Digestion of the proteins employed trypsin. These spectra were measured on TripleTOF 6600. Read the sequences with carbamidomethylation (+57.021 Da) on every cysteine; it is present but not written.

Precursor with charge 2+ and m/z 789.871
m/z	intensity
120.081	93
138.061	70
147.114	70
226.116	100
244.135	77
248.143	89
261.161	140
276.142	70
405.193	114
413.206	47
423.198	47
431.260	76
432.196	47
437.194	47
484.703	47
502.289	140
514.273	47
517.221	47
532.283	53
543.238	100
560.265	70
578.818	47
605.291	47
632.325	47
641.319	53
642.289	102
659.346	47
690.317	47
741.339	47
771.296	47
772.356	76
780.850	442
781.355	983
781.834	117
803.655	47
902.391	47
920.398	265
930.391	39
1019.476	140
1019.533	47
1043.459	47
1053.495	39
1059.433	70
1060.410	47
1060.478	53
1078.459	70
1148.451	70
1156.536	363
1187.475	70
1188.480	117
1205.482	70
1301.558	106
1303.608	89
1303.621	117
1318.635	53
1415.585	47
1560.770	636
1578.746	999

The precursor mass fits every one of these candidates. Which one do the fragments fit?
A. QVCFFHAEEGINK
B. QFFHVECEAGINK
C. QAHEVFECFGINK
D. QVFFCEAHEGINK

B. Ion matches (b and y): 7 for A, 15 for B, 7 for C and 7 for D.

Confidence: confident, 99%
Annotation: 120.081: immonium F | 147.114: y1 | 244.135: y2-NH3 | 248.143: a2 | 261.161: y2 | 276.142: b2 | 405.193: b3-H2O | 423.198: b3 | 431.260: y4 | 432.196: internal-FFH | 502.289: y5 | 543.238: b4-NH3 | 560.265: b4 | 641.319: b5-H2O | 642.289: b5-NH3 | 659.346: b5 | 780.850: prec-H2O(2+) | 781.355: prec-NH3(2+) | 902.391: y8-H2O | 920.398: y8 | 930.391: b7-H2O | 1019.476: y9 | 1059.433: b8-H2O | 1060.410: b8-NH3 | 1148.451: b9 | 1156.536: y10 | 1187.475: b10-H2O | 1188.480: b10-NH3 | 1205.482: b10 | 1301.558: b11-NH3 | 1303.608: y11 | 1318.635: b11 | 1415.585: b12-NH3 | 1578.746: prec